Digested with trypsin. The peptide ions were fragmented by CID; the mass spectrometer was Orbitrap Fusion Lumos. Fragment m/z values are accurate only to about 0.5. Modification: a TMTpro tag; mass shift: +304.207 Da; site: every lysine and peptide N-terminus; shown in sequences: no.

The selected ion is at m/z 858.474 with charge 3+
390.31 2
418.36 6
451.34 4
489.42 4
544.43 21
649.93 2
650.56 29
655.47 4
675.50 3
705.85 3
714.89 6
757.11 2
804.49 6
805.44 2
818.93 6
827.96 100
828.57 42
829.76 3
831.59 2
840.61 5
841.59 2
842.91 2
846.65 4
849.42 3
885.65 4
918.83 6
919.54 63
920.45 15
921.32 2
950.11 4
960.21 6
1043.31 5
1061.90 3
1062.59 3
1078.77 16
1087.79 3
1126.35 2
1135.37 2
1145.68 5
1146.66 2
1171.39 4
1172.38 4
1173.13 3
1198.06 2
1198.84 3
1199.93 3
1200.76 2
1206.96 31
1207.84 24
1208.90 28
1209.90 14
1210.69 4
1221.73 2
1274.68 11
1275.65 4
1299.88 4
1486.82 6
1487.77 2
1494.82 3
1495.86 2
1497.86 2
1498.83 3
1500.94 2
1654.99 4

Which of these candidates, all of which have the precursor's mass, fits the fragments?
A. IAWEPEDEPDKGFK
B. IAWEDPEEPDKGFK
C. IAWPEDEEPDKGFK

B, which is IAWEDPEEPDKGFK. Matched b and y ion counts: 20 for A, 23 for B and 18 for C.

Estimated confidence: 0.99
Assignments:
| m/z | ion |
|---|---|
| 390.31 | a1 |
| 418.36 | b1 |
| 451.34 | y1 |
| 489.42 | b2 |
| 544.43 | y4^2 |
| 650.56 | y6^2 |
| 655.47 | y3 |
| 675.50 | b3 |
| 714.89 | y7^2 |
| 804.49 | b4 |
| 805.44 | b4 M+1 |
| 827.96 | y9^2 |
| 885.65 | y10^2 |
| 919.54 | b5 |
| 920.45 | b5 M+1 |
| 950.11 | y11^2 |
| 960.21 | b11^2 |
| 1043.31 | y12^2 |
| 1078.77 | y13^2 |
| 1087.79 | y4 |
| 1145.68 | b7 |
| 1146.66 | b7 M+1 |
| 1274.68 | b8 |
| 1275.65 | b8 M+1 |
| 1299.88 | y6 |
| 1486.82 | b10 |
| 1487.77 | b10 M+1 |
| 1654.99 | y9 |